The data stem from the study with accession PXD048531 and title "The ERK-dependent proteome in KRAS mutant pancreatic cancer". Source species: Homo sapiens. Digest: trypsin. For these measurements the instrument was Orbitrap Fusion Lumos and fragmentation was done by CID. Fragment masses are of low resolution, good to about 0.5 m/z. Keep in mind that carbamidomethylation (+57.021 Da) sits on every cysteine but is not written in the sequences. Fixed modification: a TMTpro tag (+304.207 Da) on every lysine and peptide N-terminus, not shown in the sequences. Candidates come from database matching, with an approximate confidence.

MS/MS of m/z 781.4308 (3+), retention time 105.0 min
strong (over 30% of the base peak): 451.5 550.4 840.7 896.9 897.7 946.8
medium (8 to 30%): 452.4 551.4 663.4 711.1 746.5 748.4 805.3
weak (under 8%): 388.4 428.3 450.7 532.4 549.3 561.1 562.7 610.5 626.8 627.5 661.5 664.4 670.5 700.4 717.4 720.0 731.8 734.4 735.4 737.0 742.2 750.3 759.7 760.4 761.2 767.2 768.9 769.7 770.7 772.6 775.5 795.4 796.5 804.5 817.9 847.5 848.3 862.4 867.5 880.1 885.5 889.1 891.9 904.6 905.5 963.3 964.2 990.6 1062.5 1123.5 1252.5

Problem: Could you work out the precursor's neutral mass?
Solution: The calculation (m/z − 1.00728) × 3 returns 2341.271 Da.

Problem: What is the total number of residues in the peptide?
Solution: Its length is 17 residues.

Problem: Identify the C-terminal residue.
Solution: K = lysine.

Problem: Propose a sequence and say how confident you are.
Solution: GEDEAAM(ox)VESVGLALVK 0.99

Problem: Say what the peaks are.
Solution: 451.5 y1, 550.4 y2, 663.4 y3, 734.4 y4, 904.6 y6, 804.5 y13²⁺, 735.4 b4, 1123.5 b8, 1252.5 b9, 626.8 b9²⁺, 670.5 b10²⁺, 720.0 b11²⁺, 748.4 b12²⁺, 805.3 b13²⁺, 840.7 b14²⁺, 896.9 b15²⁺, 946.8 b16²⁺, 532.4 y2-H2O, 717.4 b4-H2O, 661.5 b10-H2O²⁺, 711.1 b11-H2O²⁺, 452.4 y1 isotope, 551.4 y2 isotope, 664.4 y3 isotope, 905.5 y6 isotope

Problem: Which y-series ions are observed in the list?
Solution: y1, y2, y3, y4, y6 and y13.

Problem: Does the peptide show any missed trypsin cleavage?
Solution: It has none.